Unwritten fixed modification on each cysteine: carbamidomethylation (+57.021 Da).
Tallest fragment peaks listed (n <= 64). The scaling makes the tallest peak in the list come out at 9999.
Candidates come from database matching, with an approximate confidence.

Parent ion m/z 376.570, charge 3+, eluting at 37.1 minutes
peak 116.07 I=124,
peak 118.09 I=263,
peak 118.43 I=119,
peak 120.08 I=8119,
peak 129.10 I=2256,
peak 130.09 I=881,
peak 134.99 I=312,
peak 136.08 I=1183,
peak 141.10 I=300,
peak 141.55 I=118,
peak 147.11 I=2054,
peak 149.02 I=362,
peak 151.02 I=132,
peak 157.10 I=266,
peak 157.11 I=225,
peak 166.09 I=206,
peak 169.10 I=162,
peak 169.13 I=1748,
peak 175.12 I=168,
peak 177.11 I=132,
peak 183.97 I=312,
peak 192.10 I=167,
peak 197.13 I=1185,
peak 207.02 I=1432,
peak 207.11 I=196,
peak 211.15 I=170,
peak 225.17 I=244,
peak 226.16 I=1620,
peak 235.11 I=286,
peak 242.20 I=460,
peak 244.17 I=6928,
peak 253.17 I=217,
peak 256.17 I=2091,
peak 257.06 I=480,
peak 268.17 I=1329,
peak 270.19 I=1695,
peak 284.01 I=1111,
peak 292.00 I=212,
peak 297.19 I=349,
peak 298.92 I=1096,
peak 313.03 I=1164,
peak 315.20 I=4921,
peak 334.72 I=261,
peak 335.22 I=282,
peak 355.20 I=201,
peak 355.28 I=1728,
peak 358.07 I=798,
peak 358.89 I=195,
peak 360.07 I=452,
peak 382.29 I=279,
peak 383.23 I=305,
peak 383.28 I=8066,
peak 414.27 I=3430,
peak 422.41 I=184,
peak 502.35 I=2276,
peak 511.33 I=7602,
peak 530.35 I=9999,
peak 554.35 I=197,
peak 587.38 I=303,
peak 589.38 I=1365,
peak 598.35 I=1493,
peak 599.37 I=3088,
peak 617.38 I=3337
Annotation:
120.08 → imm F
129.10 → y1-H2O
130.09 → y1-NH3
141.10 → internal AP-CO
147.11 → y1
169.10 → internal AP
169.13 → internal PV-CO
197.13 → internal PV
207.11 → internal FS-CO
226.16 → y2-H2O
235.11 → internal FS
242.20 → a2
244.17 → y2
253.17 → b2-NH3
256.17 → y5++
268.17 → internal PVA
270.19 → b2
297.19 → y3-H2O
315.20 → y3
355.28 → a3
383.28 → b3
414.27 → y4
502.35 → a4
511.33 → y5
530.35 → b4
589.38 → a5
598.35 → y6
599.37 → b5-H2O
617.38 → b5
Putative peptide: RIIFSPVAPK
Est. probability: 99%
Elemental formula: C54H90N14O12
Calculated mass: 1126.6863 Da
Matched intensity: 85%
Source protein: UDP-N-acetylglucosamine--peptide N-acetylglucosaminyltransferase 110 kDa subunit (OGT, O15294)
Protein's organism: Homo sapiens
Observed mass: 1126.688 Da
Order not fixed by the main ion series: R1-I2

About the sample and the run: Sample from Homo sapiens. Peptide fragmentation: HCD.